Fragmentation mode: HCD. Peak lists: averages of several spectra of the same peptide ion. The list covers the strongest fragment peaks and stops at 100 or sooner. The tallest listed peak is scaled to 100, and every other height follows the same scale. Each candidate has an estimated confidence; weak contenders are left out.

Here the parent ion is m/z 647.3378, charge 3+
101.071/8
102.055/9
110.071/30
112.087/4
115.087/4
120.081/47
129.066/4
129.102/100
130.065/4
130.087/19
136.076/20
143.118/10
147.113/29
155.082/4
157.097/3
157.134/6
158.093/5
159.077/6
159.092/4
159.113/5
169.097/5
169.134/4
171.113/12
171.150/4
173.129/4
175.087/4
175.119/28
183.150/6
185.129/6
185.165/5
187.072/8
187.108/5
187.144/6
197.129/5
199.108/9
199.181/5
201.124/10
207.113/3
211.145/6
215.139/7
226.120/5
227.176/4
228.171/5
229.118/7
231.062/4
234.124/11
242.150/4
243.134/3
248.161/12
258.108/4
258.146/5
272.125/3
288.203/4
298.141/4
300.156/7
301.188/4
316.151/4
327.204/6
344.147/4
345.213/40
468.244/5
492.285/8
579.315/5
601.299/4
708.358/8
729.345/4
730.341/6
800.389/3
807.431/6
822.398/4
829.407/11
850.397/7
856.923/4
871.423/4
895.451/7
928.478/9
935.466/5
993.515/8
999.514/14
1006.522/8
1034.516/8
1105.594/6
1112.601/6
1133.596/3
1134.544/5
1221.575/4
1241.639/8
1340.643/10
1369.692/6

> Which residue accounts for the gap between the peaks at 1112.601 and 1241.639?
The spacing of 129.038 matches glutamate (E), whose residue mass is 129.043.

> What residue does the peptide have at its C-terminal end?
Lysine [K].

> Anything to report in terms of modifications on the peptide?
Modified: yes (a sodium ion in place of a proton on E12).

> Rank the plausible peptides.
1) VKDDLQELAVVESFPTK plus a sodium ion in place of a proton (+21.982 Da), site not determined [high, 99%]

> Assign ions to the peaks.
y1-H2O+ = 129.102, imm. F = 120.081, y3+ = 345.213, y1+ = 147.113, y1-NH3+ = 130.087, y9+ = 999.514, y2+ = 248.161, y7+ = 829.407, imm. E = 102.055, y8+ = 928.478, imm. Q = 101.071, y11+ = 1241.639, y4+ = 492.285, y10+ = 1112.601, y3-H2O+ = 327.204, y6+ = 730.341, b2-NH3+ = 211.145, y12+ = 1369.692, y5+ = 579.315, b2+ = 228.171, y15++ = 856.923, DDL internal = 344.147

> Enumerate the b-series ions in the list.
b2.

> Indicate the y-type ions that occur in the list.
y1, y2, y3, y4, y5, y6, y7, y8, y9, y10, y11, y12 and y15.

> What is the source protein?
Translation initiation factor IF-3 (infC, P0A707), residues 148 to 164.

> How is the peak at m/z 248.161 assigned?
m/z 248.161 is assigned as y2+, that is, the last 2 residues (TK), charge 1+.